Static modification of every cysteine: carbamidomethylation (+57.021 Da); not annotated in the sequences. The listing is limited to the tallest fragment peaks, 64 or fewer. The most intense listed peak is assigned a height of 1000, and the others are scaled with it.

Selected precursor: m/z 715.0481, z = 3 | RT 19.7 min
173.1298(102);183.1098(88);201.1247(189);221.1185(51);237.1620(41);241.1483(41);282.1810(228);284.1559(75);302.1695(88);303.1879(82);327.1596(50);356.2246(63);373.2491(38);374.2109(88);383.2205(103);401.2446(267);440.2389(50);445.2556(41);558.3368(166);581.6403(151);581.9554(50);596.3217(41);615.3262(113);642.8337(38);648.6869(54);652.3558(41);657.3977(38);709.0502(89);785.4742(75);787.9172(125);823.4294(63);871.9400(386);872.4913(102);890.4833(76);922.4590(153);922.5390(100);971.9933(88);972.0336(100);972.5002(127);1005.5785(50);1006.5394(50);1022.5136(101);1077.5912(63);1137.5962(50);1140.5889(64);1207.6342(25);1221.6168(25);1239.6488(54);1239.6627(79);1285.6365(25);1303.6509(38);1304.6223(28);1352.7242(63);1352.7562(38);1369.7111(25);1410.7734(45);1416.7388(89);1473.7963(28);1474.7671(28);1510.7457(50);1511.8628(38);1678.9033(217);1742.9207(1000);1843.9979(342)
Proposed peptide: VTVTPATGLYAM[+15.9949]HQVLAAAGR
Estimated confidence: 0.99
Modified residues: oxidation on M12 | Theoretical neutral mass: 2142.1256 Da | Precursor error: -1.4 ppm | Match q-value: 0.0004 | Neutral mass: 2142.122 Da | Residues whose order the peaks leave open: V1-T2, T7-G8, A11-M12, A18-R21
Fragment ions:
ion	m/z
a2+	173.13
b2-H2O+	183.11
b2+	201.12
b3-H2O+	282.18
internal TVT	302.17
y4+	374.21
b4+	401.24
y5+	445.26
y6+	558.34
y18+++	615.33
b7-H2O+	652.36
y7+	657.40
precursor-H2O+++	709.05
y8+	785.47
y15++	787.92
y16++	823.43
y17++	871.94
y9+	922.54
y19++	971.99
y19++ isotope	972.50
y11+	1140.59
b12+	1221.62
y12-CH4SO+	1239.66
y12+	1303.65
y13+	1416.74
y17-CH4SO+	1678.90
y17+	1742.92

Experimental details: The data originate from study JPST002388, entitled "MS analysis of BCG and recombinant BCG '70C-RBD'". Sauton medium cultures; culture filtrate and cell lysate separated by SDS-PAGE; 40 and 60 kDa bands excised, reduced, alkylated, in-gel trypsin digestion; nanoLC on TripleTOF 5600+ in data-dependent mode. Conditions of this sample: organism: Mycobacterium bovis BCG; medium: Sauton medium; extract: SDS-PAGE gel band, in-gel trypsin digest. Digestion: trypsin. Mass spectrometer used: TripleTOF 5600.